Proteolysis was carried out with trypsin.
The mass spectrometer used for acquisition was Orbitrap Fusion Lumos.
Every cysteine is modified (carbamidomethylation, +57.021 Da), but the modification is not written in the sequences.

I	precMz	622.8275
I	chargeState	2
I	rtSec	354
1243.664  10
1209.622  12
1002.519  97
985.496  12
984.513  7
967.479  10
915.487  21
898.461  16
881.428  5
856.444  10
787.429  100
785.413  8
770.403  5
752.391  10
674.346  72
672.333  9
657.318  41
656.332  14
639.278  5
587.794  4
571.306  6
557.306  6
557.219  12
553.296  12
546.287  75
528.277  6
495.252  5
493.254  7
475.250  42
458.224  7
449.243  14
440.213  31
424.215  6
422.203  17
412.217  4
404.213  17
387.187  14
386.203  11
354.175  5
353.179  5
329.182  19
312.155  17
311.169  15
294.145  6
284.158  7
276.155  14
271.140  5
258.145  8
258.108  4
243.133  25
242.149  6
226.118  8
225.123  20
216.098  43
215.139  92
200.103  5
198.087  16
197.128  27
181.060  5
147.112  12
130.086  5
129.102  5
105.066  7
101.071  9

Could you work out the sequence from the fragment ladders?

From precursor m/z 622.8275 and charge 2+, the neutral mass comes to 1243.640 Da.

From a start of water plus a proton (19.018), the y ions read from the C-terminal end:
y1 147.112: +128.094 = K
y2 276.155: +129.043 = E
y3 404.213: +128.058 = Q
y4 475.250: +71.037 = A
y5 546.287: +71.037 = A
y6 674.346: +128.059 = Q
y7 787.429: +113.083 = L/I
y8 915.487: +128.058 = Q
y9 1002.519: +87.032 = S
Gap between the last y ion and the whole peptide (MH+): 242.13 = a gap (could be E + L/I, or K + N, in either order)

Here is the b series, read from the N-terminus and starting from a proton (1.007):
b2 243.133: +242.126 = a gap (could be E + L/I, or K + N, in either order)
b4 458.224: +215.091 = a gap (could be N + T, or Q + S, in either order)
b5 571.306: +113.082 = L/I
b7 770.403: +199.097 = a gap (could be A + Q, in either order)

The steps fix {242.126}SQLQAAQEK, where a mass stands for residues that they leave open. Each L may be isoleucine.

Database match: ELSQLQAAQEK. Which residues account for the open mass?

Gap 242.126 -> EL (242.127)
Its calculated mass is 1243.641 Da, and the precursor gives 1243.640.

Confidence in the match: 99%
Fragment ions:
y1: 147.112
y2: 276.155
y3: 404.213
y4: 475.250
y5: 546.287
y6: 674.346
y7: 787.429
y8: 915.487
y9: 1002.519
b2: 243.133
b4: 458.224
b5: 571.306
b7: 770.403
y1-H2O: 129.102
y1-NH3: 130.086
y2-H2O: 258.145
y3-H2O: 386.203
y3-NH3: 387.187
y5-H2O: 528.277
y6-H2O: 656.332
y6-NH3: 657.318
y8-NH3: 898.461
y8-H2O^2+: 449.243
y9-H2O: 984.513
y9-NH3: 985.496
y9-NH3^2+: 493.254
b2-H2O: 225.123
b3-H2O: 312.155
b4-H2O: 440.213
b5-H2O: 553.296
b7-H2O: 752.391
a2: 215.139
int(SQ-H2O): 198.087
int(QA): 200.103
int(SQ): 216.098
int(QL): 242.149
int(QE): 258.108
int(QAA): 271.140
int(LSQ-H2O): 311.169
int(LSQ): 329.182
imm(Q): 101.071